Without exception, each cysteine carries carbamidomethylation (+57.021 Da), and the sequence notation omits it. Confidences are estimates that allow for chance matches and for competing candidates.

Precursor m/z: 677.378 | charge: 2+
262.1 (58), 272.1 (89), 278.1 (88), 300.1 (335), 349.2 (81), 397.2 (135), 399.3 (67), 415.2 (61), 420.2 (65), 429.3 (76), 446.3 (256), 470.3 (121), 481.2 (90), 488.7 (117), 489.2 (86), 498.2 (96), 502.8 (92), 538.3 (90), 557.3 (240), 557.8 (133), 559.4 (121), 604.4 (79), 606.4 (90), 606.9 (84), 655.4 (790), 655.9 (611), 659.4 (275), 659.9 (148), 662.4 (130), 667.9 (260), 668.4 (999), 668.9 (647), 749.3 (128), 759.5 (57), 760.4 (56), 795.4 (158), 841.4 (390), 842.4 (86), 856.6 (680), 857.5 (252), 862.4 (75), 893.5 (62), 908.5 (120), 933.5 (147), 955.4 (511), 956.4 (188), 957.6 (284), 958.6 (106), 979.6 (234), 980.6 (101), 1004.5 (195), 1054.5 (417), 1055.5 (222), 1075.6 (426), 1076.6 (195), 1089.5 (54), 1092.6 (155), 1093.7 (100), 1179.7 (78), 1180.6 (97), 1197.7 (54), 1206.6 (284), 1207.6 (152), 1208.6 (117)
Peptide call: [Gln->pyro-Glu]-QERTPSLLALSR (prob. 99%)
Mods: cyclisation to pyroglutamate on the N-terminus; Formula: C58H100N18O19; Calculated mass: 1352.7412 Da; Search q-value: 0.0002; Organism: Acidithiobacillus caldus; Precursor neutral mass: 1352.741 Da; Order not shown by the fragments: Q1-E2, S6-L7
Peak annotations: y2 (262.1), b3 (397.2), y4-NH3 (429.3), y4 (446.3), a4 (470.3), b4-NH3 (481.2), b4 (498.2), y10 2+ (557.3), y5 (559.4), precursor-H2O 2+ (668.4), y7 (759.5), b7 (795.4), y8 (856.6), y8 isotope (857.5), b8 (908.5), y9 (957.6), y9 isotope (958.6), b9 (979.6), b9 isotope (980.6), b10-NH3 (1075.6), b10-NH3 isotope (1076.6), b10 (1092.6), b10 isotope (1093.7), b11 (1179.7)

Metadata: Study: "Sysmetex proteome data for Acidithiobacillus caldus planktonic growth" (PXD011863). Material from Acidithiobacillus caldus was analysed. Experimental condition: material: planktonic cells. Digestion of the proteins employed trypsin. Data acquired on LTQ Orbitrap Elite. Expect fragment mass errors of up to 0.5 m/z.